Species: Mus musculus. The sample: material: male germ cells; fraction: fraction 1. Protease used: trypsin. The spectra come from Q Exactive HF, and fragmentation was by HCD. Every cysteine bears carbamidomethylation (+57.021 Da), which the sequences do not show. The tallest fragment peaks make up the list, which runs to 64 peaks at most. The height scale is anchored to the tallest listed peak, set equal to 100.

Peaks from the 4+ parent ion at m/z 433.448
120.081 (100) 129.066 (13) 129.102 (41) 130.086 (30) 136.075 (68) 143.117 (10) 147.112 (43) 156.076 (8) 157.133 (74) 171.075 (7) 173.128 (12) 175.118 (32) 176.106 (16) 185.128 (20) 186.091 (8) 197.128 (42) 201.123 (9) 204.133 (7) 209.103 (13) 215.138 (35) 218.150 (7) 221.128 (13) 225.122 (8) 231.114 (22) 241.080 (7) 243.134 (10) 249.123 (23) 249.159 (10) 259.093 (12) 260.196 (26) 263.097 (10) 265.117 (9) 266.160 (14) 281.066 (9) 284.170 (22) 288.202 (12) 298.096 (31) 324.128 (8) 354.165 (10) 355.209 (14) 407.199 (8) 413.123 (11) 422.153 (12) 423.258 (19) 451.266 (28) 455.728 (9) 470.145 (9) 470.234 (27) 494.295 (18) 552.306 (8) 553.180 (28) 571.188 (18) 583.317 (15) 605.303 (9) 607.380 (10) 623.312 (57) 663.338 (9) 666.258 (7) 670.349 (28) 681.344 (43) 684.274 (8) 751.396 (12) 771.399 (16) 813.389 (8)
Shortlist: {"CHDGTLEFTSIDAHK": "firm, 99%"}
PTMs: only the fixed ones | Molecular formula: C73H111N21O26S | Explained intensity: 37% | Bonds covered: 12 of 14 | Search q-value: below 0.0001 | Taxon: Mus musculus | Measured neutral mass: 1729.763 Da
Ion assignments: 120.081 imm(F), 129.102 y1-H2O, 130.086 y1-NH3, 147.112 y1, 266.160 y2-H2O, 284.170 y2, 298.096 b2, 324.128 internal DAH, 355.209 y3, 413.123 b3, 470.145 b4, 470.234 y4, 553.180 b5-H2O, 571.188 b5, 583.317 y5, 666.258 b6-H2O, 670.349 y6, 684.274 b6, 771.399 y7